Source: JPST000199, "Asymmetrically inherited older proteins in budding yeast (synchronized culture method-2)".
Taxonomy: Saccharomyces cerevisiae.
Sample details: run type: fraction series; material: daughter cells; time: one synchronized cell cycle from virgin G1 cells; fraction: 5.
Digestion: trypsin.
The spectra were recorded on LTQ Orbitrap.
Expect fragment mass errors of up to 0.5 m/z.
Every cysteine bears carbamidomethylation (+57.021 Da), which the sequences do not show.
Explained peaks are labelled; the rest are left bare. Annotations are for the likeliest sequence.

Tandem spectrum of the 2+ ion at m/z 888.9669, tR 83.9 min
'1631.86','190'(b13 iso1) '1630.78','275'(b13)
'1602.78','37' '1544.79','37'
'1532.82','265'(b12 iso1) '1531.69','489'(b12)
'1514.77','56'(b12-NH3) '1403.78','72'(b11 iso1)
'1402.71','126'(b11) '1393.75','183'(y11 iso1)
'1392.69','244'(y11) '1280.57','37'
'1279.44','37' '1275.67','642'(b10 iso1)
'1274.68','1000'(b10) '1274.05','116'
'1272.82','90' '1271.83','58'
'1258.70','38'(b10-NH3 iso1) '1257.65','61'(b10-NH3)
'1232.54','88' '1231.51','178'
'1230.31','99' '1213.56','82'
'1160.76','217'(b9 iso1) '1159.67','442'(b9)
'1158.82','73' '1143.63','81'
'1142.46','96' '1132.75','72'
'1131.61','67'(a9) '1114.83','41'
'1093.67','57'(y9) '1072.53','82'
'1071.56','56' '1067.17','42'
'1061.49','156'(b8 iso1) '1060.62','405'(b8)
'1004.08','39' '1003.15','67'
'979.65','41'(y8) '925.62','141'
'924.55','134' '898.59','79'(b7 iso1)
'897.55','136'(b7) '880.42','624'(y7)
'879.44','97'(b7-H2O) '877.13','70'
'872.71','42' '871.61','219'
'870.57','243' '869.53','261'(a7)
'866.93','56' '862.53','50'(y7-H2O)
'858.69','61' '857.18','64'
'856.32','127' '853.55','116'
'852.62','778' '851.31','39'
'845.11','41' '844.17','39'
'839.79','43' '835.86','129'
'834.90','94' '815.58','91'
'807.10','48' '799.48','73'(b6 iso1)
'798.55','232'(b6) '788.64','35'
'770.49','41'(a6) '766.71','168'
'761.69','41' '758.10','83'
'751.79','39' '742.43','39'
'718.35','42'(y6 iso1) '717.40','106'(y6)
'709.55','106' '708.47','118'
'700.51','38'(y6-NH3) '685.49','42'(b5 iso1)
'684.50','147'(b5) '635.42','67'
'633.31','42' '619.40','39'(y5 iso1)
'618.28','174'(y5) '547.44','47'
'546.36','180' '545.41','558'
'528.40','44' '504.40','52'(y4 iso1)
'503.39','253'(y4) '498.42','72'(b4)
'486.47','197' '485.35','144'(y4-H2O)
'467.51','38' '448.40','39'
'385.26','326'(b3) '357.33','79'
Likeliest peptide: RIDLWNVYVDQEVK
Match confidence: secure
Calculated mass: 1775.9206 Da
Share of listed intensity explained: 57%
Bonds covered: 11 of 13
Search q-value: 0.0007
Source protein: rRNA biogenesis protein RRP5 (RRP5, Q05022)
Position in protein: 1651-1664
Species: Saccharomyces cerevisiae
Neutral mass: 1775.919 Da
Order not fixed by the main ion series: R1-D3